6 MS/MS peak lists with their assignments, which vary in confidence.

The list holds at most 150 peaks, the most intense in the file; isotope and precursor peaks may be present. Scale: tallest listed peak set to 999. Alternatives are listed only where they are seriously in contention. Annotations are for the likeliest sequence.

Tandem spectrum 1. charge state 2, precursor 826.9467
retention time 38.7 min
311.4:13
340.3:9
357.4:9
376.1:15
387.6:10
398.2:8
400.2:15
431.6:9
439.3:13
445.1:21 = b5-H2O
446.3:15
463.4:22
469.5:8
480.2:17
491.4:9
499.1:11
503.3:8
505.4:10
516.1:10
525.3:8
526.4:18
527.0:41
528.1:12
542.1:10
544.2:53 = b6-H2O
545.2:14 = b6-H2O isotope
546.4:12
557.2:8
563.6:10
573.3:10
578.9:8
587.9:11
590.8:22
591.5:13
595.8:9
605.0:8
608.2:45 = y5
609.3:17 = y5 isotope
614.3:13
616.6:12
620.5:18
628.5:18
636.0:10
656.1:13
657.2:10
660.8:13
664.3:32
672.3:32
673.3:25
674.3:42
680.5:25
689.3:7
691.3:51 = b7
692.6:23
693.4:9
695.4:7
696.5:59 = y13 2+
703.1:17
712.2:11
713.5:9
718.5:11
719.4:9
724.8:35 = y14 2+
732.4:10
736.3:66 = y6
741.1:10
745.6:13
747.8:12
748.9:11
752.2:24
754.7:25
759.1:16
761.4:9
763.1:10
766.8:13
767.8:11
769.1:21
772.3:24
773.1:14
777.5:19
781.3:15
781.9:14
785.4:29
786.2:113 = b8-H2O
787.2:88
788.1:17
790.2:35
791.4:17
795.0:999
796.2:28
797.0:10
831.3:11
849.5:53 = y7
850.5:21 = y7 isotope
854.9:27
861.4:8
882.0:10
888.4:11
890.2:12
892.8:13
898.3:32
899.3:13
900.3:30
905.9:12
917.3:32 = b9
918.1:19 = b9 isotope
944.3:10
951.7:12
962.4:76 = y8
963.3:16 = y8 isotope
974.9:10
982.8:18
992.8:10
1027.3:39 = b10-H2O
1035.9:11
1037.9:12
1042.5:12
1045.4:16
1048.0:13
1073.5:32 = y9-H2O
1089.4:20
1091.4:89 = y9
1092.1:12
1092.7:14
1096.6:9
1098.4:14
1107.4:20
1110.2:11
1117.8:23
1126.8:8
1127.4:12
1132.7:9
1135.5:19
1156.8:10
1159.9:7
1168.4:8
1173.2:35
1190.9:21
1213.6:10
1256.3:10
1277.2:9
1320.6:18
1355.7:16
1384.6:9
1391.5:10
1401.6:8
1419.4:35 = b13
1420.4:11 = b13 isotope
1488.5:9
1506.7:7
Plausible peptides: {"[Carbamidomethyl]-FGGGSVELLKQM[Oxidation]VSK": "55%"}

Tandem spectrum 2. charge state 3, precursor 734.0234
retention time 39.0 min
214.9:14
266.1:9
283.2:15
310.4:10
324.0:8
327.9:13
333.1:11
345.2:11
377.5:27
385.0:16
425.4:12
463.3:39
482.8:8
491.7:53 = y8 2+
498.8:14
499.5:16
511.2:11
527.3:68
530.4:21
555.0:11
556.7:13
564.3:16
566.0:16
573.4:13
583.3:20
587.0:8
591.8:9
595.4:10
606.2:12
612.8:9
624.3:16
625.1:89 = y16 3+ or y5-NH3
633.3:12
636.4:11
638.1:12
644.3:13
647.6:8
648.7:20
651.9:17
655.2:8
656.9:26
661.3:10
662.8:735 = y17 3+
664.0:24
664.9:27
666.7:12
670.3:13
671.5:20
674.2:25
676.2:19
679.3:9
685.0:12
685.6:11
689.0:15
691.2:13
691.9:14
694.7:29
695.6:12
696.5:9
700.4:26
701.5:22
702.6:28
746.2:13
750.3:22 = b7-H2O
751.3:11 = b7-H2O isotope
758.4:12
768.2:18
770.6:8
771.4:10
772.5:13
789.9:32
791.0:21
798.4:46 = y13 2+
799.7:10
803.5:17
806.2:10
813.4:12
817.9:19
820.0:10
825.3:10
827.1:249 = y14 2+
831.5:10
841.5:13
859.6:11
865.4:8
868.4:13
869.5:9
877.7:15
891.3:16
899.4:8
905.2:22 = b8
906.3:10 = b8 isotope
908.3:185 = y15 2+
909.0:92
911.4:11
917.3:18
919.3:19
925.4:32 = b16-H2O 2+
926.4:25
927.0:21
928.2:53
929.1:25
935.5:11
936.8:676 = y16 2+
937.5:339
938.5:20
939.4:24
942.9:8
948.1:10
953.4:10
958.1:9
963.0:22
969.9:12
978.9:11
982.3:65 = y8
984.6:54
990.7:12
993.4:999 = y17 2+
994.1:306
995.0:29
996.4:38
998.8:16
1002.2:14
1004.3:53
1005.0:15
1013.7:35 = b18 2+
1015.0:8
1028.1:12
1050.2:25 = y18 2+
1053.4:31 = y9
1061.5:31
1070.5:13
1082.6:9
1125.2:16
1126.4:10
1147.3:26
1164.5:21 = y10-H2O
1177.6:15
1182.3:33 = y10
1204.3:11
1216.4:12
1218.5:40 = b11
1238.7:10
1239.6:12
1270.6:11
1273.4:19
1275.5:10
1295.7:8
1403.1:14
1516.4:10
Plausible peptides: {"TLLGYGYHLEAPDQDH[Carbamidomethyl]ASR": "65%", "TLLGYGYHLEAPDQD[Carbamidomethyl]HASR": "5%"}
Localization is not certain.

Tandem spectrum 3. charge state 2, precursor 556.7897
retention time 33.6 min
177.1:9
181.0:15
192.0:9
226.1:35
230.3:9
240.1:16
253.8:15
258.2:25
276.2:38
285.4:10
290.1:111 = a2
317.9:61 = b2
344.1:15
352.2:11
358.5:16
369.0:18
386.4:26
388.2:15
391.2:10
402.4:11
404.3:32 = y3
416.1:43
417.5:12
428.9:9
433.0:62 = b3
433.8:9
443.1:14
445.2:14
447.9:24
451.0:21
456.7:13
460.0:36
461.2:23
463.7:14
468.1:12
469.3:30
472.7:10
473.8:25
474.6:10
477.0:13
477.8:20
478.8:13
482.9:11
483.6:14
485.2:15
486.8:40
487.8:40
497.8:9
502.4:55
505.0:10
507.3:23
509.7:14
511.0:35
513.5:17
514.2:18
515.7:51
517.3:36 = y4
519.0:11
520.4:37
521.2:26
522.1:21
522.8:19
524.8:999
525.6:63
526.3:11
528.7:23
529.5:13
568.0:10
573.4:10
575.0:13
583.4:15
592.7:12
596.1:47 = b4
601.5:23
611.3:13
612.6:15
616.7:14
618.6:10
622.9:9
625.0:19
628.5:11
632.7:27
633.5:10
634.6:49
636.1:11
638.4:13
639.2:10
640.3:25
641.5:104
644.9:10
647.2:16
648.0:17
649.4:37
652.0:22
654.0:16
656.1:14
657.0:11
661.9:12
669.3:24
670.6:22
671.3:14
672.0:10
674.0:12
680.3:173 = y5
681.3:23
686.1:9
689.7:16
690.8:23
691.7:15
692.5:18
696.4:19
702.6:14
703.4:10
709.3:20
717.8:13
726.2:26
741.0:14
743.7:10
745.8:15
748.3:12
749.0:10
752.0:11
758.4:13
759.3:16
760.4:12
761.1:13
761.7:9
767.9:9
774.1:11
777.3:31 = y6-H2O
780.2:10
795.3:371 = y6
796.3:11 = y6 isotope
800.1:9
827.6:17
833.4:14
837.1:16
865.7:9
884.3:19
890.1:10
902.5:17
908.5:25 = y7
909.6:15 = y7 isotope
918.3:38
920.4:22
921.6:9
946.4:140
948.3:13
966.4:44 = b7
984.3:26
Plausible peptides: {"[Carbamidomethyl]-M[Oxidation]LDYLKEK": "85%"}
Molecular formula: C49H81N11O16S
Monoisotopic mass: 1111.5583 Da
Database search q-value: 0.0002
Order not shown by the fragments: K6-E7

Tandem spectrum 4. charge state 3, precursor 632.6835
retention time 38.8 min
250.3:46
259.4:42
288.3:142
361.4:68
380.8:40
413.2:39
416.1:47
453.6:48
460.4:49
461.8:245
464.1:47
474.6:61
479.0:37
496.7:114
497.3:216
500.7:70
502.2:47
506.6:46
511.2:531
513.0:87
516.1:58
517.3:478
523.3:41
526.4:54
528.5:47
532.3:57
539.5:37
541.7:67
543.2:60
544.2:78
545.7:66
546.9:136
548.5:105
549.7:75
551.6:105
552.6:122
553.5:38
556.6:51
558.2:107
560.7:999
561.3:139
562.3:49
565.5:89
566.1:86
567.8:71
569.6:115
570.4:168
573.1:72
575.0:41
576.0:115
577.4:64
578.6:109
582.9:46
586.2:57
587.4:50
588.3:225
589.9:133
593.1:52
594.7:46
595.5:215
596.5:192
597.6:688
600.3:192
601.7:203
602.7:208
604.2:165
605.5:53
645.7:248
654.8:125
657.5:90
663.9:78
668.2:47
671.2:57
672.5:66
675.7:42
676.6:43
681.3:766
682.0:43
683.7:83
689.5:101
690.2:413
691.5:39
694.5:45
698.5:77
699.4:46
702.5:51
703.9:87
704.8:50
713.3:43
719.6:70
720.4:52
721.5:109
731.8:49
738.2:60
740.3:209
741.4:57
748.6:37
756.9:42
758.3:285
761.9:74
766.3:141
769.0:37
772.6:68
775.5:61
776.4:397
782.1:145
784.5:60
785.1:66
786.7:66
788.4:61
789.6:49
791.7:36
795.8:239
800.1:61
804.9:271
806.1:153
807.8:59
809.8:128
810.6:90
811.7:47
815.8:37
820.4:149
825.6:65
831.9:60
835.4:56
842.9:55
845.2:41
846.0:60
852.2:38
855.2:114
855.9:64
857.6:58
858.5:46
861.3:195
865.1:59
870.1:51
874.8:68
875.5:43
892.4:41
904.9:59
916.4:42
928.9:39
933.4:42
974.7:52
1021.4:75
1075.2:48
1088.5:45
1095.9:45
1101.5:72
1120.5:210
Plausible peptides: no peptide assigned

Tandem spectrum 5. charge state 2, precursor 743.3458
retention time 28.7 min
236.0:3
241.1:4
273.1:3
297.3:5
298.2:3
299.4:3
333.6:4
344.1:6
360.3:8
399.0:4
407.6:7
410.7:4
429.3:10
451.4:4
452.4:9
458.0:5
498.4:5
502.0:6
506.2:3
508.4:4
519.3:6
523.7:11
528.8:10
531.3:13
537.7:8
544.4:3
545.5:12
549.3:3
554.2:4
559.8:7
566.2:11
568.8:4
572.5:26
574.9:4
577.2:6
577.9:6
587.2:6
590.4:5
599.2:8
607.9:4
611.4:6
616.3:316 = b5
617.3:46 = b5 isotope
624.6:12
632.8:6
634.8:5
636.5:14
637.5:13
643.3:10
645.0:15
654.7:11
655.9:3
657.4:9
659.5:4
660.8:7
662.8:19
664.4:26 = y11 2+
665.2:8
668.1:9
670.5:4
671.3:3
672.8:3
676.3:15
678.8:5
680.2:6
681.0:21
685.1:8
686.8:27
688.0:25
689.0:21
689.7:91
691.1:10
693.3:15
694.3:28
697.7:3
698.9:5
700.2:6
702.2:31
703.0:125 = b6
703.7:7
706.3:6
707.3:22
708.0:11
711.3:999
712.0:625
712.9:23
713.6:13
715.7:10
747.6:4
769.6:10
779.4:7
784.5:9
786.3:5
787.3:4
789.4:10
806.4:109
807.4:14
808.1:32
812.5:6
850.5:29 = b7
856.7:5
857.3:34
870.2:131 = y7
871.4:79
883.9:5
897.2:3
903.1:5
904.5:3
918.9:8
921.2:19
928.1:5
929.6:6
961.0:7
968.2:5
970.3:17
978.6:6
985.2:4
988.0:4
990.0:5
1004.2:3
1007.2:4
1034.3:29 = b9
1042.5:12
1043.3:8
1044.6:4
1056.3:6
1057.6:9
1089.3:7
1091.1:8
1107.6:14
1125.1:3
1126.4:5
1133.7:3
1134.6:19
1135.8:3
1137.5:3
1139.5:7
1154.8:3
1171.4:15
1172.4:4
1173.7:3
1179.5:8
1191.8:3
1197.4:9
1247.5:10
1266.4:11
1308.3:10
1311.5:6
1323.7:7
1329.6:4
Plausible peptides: {"[Carbamidomethyl]-TREGDSM[Oxidation]ALYNR": "70%"}

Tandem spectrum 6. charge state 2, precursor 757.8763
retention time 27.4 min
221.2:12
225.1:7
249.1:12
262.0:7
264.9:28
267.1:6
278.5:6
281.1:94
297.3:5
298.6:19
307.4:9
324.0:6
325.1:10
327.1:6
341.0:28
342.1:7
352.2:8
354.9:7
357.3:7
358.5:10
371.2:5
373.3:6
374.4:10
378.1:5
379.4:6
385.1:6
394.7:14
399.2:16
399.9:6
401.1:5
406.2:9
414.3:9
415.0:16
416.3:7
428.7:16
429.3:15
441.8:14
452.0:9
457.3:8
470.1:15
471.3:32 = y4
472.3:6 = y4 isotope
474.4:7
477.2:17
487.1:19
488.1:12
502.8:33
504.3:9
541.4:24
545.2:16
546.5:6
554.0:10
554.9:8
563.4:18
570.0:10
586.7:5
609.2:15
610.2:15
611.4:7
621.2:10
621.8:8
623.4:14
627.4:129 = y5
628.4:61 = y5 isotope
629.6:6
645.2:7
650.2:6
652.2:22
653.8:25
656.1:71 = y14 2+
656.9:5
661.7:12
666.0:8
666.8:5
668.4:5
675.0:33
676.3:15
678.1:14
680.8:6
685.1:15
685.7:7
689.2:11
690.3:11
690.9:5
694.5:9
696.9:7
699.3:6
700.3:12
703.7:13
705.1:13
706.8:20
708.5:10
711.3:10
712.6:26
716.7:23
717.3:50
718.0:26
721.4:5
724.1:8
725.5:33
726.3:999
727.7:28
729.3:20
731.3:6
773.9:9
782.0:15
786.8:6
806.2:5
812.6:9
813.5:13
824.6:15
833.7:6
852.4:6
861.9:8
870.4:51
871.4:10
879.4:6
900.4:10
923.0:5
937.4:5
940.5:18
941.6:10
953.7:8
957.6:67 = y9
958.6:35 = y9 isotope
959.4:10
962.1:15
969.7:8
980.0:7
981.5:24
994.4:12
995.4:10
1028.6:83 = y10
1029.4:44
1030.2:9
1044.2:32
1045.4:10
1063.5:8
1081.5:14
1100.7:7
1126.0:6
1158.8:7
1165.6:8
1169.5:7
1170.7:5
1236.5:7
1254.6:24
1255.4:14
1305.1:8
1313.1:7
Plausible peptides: {"[Carbamidomethyl]-M[Oxidation]GPGAASGGERPNLK": "55%"}

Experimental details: The sample comes from Mus musculus. The study maps proteins that bind the cardiac ryanodine receptor RyR2 in mouse ventricles and asks how phosphorylation at serine 2814 changes these interactions. Wild-type ventricular lysates were pulled down with anti-RyR2 antibody, IgG isotype control or beads only. Parallel anti-RyR2 pull-downs were done from wild-type, S2814A (non-phosphorylatable) and S2814D (phosphomimetic) knock-in mice. Sample details: material: heart ventricle lysate. enzyme=trypsin. Spectra were acquired by CID fragmentation; the instrument was LTQ Orbitrap Discovery. Fragments were measured at unit resolution, so match them within 0.5 m/z.